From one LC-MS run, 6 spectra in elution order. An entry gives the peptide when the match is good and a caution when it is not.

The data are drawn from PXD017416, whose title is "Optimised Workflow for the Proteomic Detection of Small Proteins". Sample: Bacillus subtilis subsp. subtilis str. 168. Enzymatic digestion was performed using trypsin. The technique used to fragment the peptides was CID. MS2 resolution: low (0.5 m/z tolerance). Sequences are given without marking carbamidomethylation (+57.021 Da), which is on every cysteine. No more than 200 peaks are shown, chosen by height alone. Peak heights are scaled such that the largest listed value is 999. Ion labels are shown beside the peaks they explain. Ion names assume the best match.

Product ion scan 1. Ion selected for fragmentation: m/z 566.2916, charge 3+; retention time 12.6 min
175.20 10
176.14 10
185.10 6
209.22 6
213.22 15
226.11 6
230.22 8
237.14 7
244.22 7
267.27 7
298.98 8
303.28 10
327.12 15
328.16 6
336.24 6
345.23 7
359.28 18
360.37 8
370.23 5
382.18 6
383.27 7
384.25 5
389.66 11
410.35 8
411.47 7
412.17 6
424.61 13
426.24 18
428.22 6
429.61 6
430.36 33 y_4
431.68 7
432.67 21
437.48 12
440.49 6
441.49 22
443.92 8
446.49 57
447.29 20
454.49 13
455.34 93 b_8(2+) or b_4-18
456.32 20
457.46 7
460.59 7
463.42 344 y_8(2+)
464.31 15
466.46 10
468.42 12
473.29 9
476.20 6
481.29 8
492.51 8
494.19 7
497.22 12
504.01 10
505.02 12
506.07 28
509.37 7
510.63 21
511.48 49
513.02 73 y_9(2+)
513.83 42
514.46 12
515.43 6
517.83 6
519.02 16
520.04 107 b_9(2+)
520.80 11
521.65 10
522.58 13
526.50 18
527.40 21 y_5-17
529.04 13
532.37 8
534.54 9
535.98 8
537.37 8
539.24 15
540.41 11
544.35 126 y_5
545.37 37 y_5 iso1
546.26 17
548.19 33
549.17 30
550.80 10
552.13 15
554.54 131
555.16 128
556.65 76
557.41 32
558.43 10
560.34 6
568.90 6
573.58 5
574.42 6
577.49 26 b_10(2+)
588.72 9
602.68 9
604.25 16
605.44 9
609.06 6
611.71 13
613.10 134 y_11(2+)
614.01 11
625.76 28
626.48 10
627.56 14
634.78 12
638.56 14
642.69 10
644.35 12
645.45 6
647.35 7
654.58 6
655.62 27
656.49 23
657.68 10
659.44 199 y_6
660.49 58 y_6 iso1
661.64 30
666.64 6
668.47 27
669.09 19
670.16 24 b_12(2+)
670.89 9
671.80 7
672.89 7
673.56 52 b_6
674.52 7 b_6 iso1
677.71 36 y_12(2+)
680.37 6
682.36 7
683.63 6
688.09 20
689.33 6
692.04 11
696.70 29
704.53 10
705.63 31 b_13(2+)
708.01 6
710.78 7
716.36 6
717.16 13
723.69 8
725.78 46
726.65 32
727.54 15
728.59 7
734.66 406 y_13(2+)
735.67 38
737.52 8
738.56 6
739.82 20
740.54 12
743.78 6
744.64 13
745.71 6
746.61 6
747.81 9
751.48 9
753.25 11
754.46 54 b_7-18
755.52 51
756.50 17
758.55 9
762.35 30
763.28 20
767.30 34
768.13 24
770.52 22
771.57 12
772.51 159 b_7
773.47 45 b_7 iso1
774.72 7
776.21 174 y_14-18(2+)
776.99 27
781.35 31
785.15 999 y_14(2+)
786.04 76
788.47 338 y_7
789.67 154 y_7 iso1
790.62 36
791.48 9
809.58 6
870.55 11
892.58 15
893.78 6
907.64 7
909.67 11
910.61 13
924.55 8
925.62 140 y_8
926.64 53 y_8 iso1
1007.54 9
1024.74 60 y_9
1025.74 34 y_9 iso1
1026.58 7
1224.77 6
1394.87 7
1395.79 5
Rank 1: KTNQ[+0.9840]TVVHEDNAAIR, leaning; else KTN[+0.9840]QTVVHEDNAAIR, doubtful

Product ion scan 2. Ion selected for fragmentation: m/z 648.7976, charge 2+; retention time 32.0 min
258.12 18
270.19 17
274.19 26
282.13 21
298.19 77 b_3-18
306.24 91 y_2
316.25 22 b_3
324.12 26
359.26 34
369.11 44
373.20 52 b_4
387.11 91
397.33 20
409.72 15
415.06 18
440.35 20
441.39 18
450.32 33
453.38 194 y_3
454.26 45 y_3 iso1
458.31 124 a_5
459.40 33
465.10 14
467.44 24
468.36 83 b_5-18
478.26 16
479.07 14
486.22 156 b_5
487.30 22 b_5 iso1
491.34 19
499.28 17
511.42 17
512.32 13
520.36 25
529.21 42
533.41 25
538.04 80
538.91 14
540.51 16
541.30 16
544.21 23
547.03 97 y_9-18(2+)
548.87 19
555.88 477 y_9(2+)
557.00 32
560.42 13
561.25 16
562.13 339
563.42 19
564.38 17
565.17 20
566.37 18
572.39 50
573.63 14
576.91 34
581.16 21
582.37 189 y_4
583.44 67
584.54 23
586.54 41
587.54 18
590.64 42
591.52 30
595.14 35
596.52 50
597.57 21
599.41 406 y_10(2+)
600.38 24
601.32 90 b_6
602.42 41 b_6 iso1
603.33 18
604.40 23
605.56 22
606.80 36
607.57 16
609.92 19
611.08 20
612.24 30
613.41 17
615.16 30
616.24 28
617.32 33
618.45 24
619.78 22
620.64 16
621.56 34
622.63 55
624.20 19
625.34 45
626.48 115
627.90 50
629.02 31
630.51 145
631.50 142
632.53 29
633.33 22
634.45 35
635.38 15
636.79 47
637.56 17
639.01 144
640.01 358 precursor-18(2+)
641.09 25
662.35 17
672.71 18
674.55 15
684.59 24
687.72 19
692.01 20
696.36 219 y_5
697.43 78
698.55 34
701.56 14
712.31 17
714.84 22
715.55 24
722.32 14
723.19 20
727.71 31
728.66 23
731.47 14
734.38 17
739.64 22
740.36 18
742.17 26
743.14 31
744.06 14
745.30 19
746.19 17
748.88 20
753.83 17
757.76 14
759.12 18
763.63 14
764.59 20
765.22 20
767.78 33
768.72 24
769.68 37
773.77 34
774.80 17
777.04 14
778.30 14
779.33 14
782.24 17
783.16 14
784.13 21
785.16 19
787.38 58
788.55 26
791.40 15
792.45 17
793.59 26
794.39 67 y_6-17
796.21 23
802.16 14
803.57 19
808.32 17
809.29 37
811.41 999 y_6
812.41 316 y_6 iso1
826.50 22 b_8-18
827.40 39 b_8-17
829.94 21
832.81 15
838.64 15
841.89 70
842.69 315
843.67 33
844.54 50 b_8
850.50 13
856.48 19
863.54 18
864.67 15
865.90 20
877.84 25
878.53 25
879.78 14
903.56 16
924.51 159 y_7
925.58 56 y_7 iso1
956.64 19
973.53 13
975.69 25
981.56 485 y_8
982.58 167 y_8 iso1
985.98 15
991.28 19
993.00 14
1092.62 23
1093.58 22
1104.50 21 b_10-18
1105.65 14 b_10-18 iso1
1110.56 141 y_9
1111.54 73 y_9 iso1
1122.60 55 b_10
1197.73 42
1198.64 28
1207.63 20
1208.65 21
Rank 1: VSQ[+0.9840]GIDNEFMR, confident

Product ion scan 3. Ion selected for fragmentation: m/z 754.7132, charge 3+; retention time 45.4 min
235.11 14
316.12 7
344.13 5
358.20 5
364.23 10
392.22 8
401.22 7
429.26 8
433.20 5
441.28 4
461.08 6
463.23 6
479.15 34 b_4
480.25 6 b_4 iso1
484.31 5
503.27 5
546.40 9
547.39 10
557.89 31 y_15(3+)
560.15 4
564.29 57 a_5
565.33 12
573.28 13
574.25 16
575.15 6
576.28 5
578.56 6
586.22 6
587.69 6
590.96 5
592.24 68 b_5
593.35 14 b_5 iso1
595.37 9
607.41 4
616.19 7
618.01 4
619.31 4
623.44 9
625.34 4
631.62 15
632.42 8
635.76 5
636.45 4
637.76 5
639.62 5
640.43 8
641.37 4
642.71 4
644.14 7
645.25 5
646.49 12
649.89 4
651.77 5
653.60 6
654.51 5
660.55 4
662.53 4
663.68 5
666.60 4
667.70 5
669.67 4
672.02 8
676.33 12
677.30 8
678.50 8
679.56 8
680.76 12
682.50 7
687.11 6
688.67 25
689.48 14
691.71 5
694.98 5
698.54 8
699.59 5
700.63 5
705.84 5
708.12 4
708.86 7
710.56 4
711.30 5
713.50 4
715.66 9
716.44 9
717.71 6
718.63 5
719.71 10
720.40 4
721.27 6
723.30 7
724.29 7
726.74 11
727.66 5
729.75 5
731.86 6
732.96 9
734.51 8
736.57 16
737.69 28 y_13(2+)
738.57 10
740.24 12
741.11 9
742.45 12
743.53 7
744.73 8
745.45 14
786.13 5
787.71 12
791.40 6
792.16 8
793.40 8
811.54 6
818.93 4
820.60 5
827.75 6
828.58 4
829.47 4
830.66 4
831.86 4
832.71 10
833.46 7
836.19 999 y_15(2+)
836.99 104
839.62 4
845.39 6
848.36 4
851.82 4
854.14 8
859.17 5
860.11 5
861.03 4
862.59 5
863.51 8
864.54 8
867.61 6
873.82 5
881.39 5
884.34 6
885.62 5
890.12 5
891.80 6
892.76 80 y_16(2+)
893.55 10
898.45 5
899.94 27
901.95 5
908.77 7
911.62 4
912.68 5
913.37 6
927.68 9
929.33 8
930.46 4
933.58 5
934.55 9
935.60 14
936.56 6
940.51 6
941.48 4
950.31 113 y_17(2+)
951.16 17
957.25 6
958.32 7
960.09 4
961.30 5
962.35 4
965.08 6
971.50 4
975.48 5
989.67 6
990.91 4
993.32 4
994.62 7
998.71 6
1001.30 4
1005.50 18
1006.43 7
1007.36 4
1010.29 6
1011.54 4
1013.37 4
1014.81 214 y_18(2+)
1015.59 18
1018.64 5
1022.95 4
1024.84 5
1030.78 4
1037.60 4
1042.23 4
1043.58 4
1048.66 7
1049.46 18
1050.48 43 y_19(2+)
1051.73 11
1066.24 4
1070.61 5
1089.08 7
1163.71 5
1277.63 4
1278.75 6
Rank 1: YAEDIPVNVSMNEAIELAKR, fairly confident

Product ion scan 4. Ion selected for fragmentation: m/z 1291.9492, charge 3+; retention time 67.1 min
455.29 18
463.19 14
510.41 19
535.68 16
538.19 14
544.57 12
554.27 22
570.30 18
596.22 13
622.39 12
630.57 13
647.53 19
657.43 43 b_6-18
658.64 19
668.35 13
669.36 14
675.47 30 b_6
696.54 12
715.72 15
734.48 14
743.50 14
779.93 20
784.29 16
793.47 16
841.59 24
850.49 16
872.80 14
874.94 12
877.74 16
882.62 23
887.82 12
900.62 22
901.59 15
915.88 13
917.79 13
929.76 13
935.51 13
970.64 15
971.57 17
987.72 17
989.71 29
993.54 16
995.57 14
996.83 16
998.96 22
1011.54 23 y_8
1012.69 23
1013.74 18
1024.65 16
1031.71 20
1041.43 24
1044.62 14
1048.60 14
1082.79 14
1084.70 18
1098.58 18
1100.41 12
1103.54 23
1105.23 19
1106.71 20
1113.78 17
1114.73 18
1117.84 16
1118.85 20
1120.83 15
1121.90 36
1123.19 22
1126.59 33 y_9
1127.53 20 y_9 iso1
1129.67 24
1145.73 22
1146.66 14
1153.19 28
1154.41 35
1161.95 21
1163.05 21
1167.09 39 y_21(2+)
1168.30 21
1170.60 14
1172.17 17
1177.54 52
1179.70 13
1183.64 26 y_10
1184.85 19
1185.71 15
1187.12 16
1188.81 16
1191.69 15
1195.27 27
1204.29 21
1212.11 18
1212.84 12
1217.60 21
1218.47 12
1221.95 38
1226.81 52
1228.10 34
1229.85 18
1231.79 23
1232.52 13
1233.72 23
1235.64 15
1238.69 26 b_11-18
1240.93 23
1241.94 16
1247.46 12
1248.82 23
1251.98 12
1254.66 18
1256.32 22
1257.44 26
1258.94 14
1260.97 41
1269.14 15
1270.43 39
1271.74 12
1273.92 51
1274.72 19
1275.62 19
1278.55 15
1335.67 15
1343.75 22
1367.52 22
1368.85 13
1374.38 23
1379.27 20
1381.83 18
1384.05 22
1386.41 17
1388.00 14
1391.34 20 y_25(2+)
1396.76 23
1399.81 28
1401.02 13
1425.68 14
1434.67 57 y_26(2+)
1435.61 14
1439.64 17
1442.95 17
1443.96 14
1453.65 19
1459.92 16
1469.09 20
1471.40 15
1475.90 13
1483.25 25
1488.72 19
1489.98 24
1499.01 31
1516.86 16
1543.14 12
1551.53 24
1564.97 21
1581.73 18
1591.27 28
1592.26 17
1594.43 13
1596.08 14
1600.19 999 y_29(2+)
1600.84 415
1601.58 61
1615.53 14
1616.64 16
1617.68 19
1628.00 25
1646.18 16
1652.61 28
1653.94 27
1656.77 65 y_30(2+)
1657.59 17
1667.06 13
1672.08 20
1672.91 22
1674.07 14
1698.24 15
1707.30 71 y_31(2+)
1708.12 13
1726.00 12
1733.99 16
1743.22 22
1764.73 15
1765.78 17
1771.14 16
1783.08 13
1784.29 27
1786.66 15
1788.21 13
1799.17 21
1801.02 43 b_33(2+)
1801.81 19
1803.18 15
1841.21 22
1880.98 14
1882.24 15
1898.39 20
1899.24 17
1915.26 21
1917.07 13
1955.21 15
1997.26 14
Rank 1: LAEFTIPAYSYVSVVELSN[+0.9840]YLASGDGDPYENPHVR, tentative; else LAEFTIPAYSYVSVVELSNYLASGDGDPYEN[+0.9840]PHVR, doubtful

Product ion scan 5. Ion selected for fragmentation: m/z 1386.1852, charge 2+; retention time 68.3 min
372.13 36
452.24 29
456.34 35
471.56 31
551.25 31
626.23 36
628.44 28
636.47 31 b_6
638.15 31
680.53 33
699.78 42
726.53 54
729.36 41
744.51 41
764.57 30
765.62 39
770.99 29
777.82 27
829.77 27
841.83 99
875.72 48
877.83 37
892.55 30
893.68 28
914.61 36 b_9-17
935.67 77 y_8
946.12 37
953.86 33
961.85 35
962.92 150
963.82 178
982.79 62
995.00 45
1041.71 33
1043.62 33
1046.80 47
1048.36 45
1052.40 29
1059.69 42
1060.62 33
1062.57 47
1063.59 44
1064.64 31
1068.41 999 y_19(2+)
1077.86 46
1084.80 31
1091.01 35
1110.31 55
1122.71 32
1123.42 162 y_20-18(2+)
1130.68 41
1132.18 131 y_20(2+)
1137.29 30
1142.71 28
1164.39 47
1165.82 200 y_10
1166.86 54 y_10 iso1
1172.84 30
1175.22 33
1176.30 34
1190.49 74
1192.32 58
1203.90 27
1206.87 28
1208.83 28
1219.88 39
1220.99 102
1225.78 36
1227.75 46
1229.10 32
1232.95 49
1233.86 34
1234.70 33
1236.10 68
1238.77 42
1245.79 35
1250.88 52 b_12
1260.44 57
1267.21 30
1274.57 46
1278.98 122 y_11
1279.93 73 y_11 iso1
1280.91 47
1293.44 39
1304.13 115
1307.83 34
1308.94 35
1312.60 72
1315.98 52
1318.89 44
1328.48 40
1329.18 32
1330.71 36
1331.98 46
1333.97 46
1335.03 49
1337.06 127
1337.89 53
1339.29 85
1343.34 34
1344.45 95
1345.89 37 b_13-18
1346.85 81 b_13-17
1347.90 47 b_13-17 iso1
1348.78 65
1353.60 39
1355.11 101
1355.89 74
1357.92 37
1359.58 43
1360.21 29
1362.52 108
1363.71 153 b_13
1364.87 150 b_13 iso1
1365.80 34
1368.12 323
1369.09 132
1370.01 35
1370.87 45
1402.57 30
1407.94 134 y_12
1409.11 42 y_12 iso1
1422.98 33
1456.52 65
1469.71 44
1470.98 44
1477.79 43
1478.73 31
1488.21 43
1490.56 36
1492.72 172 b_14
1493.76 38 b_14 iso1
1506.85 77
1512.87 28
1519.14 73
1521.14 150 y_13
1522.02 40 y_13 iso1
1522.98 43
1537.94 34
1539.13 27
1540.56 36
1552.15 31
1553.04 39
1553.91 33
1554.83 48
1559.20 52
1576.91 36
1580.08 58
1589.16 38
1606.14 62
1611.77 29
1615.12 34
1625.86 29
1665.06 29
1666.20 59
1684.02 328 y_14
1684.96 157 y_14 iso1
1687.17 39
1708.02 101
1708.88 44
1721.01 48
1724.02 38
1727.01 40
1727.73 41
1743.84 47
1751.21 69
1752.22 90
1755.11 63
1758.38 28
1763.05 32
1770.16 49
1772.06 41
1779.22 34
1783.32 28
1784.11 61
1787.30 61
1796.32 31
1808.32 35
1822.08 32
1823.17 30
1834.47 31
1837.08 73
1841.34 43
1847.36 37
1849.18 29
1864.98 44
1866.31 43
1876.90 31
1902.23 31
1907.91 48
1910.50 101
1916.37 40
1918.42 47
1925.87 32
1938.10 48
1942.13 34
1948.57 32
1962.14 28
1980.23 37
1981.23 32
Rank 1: ADGTYQPPTGVYLELTETADQFILK via the M+1 peak, leaning

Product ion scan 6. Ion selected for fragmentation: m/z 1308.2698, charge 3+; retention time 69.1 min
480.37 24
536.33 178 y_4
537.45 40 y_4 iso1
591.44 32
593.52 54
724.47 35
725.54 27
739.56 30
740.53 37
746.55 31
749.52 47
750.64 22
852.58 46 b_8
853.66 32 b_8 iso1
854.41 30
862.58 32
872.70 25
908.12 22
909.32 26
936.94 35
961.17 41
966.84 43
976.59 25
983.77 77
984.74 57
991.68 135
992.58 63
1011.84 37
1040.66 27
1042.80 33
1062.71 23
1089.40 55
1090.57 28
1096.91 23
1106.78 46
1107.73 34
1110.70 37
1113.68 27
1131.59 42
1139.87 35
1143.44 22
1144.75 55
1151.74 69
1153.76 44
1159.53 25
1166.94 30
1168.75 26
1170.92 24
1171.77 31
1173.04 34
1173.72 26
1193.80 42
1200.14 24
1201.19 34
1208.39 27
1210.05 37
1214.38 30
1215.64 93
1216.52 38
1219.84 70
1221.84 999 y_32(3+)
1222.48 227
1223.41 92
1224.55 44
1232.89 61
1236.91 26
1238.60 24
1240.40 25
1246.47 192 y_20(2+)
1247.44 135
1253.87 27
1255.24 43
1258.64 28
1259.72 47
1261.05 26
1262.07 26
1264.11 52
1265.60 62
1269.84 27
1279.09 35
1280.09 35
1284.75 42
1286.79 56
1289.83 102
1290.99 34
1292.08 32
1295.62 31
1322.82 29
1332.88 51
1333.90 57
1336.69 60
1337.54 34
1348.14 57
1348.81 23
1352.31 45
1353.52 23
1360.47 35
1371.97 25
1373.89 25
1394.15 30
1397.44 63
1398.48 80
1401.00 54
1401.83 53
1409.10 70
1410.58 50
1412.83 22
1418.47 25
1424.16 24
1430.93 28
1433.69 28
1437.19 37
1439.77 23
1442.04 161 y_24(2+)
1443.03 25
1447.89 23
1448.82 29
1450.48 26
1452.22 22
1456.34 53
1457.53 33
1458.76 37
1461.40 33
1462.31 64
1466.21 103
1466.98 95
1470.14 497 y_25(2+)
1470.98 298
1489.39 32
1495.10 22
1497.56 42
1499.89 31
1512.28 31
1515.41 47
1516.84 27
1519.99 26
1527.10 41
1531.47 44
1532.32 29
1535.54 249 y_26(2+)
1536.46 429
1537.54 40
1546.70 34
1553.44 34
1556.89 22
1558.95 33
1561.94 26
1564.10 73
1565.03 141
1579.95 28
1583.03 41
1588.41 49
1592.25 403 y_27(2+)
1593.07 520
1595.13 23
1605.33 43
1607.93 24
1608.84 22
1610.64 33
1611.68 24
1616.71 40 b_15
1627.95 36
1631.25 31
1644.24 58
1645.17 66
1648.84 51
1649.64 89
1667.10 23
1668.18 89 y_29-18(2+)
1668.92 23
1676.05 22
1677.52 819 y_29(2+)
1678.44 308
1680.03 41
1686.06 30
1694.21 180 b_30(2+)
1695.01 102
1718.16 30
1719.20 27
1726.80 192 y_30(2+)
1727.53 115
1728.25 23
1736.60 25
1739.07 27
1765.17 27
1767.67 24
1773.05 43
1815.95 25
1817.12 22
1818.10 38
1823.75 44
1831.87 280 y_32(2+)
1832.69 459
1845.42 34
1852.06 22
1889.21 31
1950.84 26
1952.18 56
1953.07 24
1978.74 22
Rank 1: MQPLVGIIMGSTSDWETMKHACDILDELN[+0.9840]VPYEK via the M+1 peak, leaning; else MQ[+0.9840]PLVGIIMGSTSDWETMKHACDILDELN[+0.9840]VPYEK, doubtful